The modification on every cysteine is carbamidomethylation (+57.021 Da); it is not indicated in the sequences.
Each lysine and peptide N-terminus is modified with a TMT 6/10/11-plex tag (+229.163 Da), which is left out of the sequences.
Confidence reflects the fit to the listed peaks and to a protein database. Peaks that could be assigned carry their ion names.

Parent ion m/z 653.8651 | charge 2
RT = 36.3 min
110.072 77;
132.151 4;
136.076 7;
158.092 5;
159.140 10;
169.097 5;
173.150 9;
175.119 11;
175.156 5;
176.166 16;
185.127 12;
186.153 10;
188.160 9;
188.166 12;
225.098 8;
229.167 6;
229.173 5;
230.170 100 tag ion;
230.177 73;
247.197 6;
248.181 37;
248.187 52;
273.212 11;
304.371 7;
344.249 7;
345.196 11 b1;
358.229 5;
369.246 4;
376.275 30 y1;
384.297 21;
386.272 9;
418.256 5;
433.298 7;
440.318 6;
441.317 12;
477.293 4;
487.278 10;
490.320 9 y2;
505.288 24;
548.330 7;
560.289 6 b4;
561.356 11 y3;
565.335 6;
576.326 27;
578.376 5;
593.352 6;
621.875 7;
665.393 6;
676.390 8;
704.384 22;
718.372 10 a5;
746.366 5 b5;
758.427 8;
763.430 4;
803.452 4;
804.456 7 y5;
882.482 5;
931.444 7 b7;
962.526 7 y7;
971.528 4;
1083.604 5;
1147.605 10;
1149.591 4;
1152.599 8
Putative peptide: DGTGWANK 0.90
Modifications: only the fixed ones
Chemical formula: C52[13C]8H93N13[15N]2O17
Theoretical neutral mass: 1305.7083 Da
Share of listed intensity explained: 24%
Source protein: Protein PRRC2B (PRRC2B, Q5JSZ5)
Residues: 83-90
Species: Homo sapiens
Residues the ladder does not order: G2-T3

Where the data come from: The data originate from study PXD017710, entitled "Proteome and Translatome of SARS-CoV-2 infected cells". The sample comes from Homo sapiens. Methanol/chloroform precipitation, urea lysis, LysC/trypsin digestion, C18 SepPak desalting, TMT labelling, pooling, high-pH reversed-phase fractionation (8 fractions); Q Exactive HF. Conditions of this sample: run type: fraction series; material: cells; fraction: 5. The protease used was trypsin. Note that the data were acquired on Q Exactive HF with HCD fragmentation.